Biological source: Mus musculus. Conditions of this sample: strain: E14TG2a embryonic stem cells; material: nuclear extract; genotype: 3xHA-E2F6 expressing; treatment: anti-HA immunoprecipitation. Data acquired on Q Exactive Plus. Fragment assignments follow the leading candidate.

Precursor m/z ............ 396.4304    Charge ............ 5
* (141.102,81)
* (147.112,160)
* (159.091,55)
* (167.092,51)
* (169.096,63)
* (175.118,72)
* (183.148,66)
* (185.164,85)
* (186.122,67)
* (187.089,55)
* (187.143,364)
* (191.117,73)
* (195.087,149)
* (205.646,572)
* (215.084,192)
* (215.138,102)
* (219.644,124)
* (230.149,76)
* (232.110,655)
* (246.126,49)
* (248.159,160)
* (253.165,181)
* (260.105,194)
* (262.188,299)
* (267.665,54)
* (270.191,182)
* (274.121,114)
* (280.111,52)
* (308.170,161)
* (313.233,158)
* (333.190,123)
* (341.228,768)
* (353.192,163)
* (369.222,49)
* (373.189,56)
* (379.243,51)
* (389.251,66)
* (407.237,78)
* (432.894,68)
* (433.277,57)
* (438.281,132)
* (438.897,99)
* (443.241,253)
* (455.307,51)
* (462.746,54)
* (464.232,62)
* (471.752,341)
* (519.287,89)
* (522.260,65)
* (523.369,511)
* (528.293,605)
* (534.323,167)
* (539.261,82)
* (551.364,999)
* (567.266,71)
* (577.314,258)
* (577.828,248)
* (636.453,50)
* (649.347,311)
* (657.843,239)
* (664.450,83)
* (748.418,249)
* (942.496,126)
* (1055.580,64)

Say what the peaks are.
int AP-CO (141.102); y1+ (147.112); int GH-CO (167.092); int AP (169.096); int GK (186.122); int GH (195.087); b4++ (219.644); y2-H2O+ (230.149); int C[Carbamidomethyl]V-CO (232.110); int IC[Carbamidomethyl]-CO (246.126); y2+ (248.159); b2-NH3+ (253.165); int C[Carbamidomethyl]V (260.105); y5++ (267.665); b2+ (270.191); int IC[Carbamidomethyl] (274.121); int LGH (308.170); a3+ (313.233); b3+ (341.228); int IC[Carbamidomethyl]V (373.189); int VLGH (407.237); y4+ (433.277); b4+ (438.281); y12+++ (438.897); y8++ (443.241); y9-H2O++ (462.746); y9++ (471.752); y10-H2O++ (519.287); a5+ (523.369); y10++ (528.293); y5+ (534.323); b5+ (551.364); y11++ (577.828); a6+ (636.453); y6+ (649.347); y12++ (657.843); b6+ (664.450); y7+ (748.418); y9+ (942.496); y10+ (1055.580)

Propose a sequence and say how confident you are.
- LRAPIIC[Carbamidomethyl]VLGHVDTGKTK, firm, 99%

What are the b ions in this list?
b2, b3, b4, b5 and b6.

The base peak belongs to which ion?
The peak at m/z 551.364 is the ion b5+, which here means the first 5 residues (LRAPI), charge 1+.